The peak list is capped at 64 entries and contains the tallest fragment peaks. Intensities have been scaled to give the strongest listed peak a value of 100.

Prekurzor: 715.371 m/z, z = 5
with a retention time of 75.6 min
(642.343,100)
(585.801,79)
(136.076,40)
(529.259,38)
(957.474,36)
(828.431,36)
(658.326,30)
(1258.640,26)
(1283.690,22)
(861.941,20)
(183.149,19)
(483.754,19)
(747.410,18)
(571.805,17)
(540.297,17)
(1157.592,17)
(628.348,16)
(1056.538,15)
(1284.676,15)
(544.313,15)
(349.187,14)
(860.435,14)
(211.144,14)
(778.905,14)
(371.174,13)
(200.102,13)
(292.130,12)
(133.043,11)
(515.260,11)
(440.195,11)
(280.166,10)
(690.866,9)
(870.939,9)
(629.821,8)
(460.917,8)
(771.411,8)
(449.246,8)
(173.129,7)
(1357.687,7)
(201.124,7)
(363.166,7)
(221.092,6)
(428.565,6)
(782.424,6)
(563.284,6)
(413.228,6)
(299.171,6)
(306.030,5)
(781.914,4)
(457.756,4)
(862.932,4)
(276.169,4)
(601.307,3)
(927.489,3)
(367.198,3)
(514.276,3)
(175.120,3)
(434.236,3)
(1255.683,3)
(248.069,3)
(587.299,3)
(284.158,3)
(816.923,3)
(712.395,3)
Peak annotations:
| m/z | ion |
|---|---|
| 175.120 | y1 |
| 276.169 | y2 |
| 413.228 | y3 |
| 514.276 | y4 |
| 601.307 | y5 |
| 658.326 | y6 |
| 771.411 | y7 |
| 828.431 | y8 |
| 957.474 | y9 |
| 1056.538 | y10 |
| 1157.592 | y11 |
| 1258.640 | y12 |
| 629.821 | y12^2 |
| 1357.687 | y13 |
| 778.905 | y16^2 |
| 860.435 | y17^2 |
| 544.313 | b4 |
| 712.395 | b6 |
| 449.246 | b8^2 |
| 529.259 | b9^2 |
| 585.801 | b10^2 |
| 1283.690 | b11 |
| 642.343 | b11^2 |
| 428.565 | b11^3 |
| 690.866 | b12^2 |
| 460.917 | b12^3 |
| 747.410 | b13^2 |
| 870.939 | b15^2 |
| 927.489 | b16^2 |
| 861.941 | b15-18^2 |
| 1255.683 | a11 |
| 173.129 | internal-SL-28 |
| 183.149 | internal-IP-28 |
| 200.102 | internal-GAA |
| 201.124 | internal-SL |
| 211.144 | internal-IP |
| 221.092 | internal-YG |
| 248.069 | internal-C[Carbamidomethyl]S |
| 292.130 | internal-YGA |
| 299.171 | internal-GAAV |
| 363.166 | internal-YGAA |
| 371.174 | internal-PIC[Carbamidomethyl] |
| 133.043 | imm C(cam) |
| 136.076 | imm Y |
Proposed peptides:
1. IRHHPANAC[Carbamidomethyl]LIPIC[Carbamidomethyl]SLYGAAVTTVEGIGSTHTR [99%]
PTMs: carbamidomethylation on C9 and carbamidomethylation on C14
Chemical formula: C154H250N48O46S2
Cleavages seen: 24 of 32
Source protein: Aldehyde oxidase (AOX1, Q06278)
Taxon: Homo sapiens
Precursor neutral mass: 3571.819 Da
Order not shown by the fragments: I1-H4, P5-A6, N7-A8, C14-S15, G18-A20

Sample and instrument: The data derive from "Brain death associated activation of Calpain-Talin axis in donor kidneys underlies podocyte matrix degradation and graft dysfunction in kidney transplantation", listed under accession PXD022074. The sample comes from Homo sapiens. Digested with trypsin. The instrument used was Q Exactive HF.